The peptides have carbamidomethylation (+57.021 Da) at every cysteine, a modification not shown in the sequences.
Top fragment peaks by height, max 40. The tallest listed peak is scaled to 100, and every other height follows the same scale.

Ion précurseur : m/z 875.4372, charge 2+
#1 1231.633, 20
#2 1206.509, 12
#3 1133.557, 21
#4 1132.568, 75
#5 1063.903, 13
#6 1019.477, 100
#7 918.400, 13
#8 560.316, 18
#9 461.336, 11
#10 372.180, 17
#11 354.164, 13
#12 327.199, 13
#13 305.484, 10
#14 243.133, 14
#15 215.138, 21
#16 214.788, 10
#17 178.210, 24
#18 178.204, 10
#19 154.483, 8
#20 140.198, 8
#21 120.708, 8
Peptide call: ELEFVITENDEQRK (0.90)
Chemical formula: C75H120N20O28; Calculated mass: 1748.8581 Da; Matched intensity: 63%; Source protein: Translin-associated protein X-like (LOC113506944, A0A7E5WZD0); Species: Trichoplusia ni; Precursor neutral mass: 1748.860 Da
Marked peaks:
#1 1231.633, 20 "y10"
#2 1206.509, 12 "unknown"
#3 1133.557, 21 "unknown"
#4 1132.568, 75 "y9"
#5 1063.903, 13 "unknown"
#6 1019.477, 100 "y8"
#7 918.400, 13 "unknown"
#8 560.316, 18 "y4"
#9 461.336, 11 "unknown"
#10 372.180, 17 "b3"
#11 354.164, 13 "b3-H2O"
#12 327.199, 13 "unknown"
#13 305.484, 10 "unknown"
#14 243.133, 14 "b2"
#15 215.138, 21 "a2"
#16 214.788, 10 "unknown"
#17 178.210, 24 "unknown"
#18 178.204, 10 "unknown"
#19 154.483, 8 "unknown"
#20 140.198, 8 "unknown"
#21 120.708, 8 "unknown"

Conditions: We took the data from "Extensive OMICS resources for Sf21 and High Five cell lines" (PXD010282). Organisms in this study: Spodoptera frugiperda and Trichoplusia ni. The sample: strain: High Five; material: cells; extract: tryptic peptides, high pH reversed-phase prefractionated; method: MaxQuant Andromeda peak list, HCD FTMS. The sample was digested using trypsin. The software merged each recognised isotope cluster into one peak at charge 1.